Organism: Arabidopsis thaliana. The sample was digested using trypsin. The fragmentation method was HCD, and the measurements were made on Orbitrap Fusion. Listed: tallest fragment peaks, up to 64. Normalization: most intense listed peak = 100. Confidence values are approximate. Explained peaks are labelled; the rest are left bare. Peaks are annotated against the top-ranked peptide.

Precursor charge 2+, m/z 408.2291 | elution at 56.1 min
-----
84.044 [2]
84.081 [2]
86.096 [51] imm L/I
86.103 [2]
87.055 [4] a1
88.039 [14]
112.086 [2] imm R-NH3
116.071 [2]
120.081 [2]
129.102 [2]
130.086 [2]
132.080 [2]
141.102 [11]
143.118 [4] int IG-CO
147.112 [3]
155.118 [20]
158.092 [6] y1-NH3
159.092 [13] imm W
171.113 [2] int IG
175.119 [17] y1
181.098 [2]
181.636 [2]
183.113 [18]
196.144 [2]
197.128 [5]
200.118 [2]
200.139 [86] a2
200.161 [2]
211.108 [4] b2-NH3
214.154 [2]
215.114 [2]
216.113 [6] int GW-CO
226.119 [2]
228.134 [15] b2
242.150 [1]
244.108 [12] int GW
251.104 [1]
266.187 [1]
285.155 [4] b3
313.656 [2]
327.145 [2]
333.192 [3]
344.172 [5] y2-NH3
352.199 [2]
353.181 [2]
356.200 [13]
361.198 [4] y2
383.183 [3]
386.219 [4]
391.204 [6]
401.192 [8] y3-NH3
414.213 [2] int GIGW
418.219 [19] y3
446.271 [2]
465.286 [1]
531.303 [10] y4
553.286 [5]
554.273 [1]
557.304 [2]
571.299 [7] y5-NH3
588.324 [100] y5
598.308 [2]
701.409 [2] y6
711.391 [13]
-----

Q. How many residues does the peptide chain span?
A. Number of residues: 7.

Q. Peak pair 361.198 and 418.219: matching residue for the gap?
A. The two peaks differ by 57.021; this matches glycine (G), residue mass 57.021.

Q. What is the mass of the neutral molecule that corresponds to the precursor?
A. That works out to 814.444 Da: (m/z − 1.00728) × 2.

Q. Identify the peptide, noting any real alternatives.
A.
- NIGIGWR (99%)

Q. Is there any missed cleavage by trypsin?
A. Zero missed sites.